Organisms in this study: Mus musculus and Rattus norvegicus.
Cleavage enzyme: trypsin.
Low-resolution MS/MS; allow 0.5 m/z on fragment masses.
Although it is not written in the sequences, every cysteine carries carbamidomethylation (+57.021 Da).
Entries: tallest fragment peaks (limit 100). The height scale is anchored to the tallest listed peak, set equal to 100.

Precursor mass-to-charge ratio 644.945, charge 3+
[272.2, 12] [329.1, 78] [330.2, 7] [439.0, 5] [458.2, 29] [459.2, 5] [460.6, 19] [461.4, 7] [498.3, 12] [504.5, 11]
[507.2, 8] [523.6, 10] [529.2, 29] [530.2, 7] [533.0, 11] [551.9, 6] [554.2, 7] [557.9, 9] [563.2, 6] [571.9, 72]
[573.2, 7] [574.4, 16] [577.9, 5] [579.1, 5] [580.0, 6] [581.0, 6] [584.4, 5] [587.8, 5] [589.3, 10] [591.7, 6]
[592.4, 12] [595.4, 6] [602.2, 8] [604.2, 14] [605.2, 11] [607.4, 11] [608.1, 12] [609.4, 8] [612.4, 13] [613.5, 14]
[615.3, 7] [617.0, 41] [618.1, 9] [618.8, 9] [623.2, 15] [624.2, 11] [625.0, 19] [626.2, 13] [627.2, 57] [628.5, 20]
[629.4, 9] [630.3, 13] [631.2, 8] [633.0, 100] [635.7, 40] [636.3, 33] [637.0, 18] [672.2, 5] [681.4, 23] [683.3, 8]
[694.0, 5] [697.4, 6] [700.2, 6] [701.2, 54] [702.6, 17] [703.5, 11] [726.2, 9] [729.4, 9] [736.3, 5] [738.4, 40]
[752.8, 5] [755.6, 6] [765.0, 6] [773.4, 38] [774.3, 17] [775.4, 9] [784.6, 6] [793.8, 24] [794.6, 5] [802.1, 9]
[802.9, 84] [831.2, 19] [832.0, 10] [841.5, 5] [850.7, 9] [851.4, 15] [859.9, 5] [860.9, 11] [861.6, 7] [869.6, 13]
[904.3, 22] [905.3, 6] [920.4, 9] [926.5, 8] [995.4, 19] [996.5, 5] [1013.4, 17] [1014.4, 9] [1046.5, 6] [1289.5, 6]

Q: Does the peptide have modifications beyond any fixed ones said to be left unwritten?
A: No, nothing to report.

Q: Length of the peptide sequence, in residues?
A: The peptide has 20 residues.

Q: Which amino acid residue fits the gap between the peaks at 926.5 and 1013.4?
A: The distance between the peaks is 86.9, which fits the residue mass of serine (S), 87.0.

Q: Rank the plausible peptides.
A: VDGGGGEEPAGSFEDAEGPR - 99%

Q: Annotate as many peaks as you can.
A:
272.2: y(2)
329.1: y(3) or b(4)
458.2: y(4)
459.2: y(4) 13C
460.6: y(8)^2+
498.3: b(12)-18^2+
507.2: b(12)^2+
529.2: y(5)
530.2: y(5) 13C
533.0: y(10)^2+
554.2: b(7)-18
571.9: b(13)-18^2+
617.0: y(12)^2+
626.2: y(6)-18
627.2: y(6)-17
636.3: b(14)-18^2+
681.4: y(13)^2+
701.2: b(8)
729.4: b(16)-18^2+
738.4: b(16)^2+
773.4: y(7)
793.8: b(17)-18^2+ or y(16)-18^2+
802.9: y(16)^2+ or b(17)^2+
831.2: b(18)^2+ or y(17)^2+
859.9: y(18)^2+
920.4: y(8)
926.5: b(11)
995.4: b(12)-18
996.5: b(12)-18 13C
1013.4: b(12)
1014.4: b(12) 13C
1289.5: b(14)

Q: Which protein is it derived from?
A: Potassium/sodium hyperpolarization-activated cyclic nucleotide-gated channel 1 (Hcn1, O88704, Mus musculus), residues 58 to 77 (shared; other genes: 1).

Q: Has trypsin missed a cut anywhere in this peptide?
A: Missed sites: 0.

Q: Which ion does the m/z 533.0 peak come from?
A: Peak at m/z 533.0, assigned y(10)^2+: the last 10 residues (GSFEDAEGPR), charge 2+.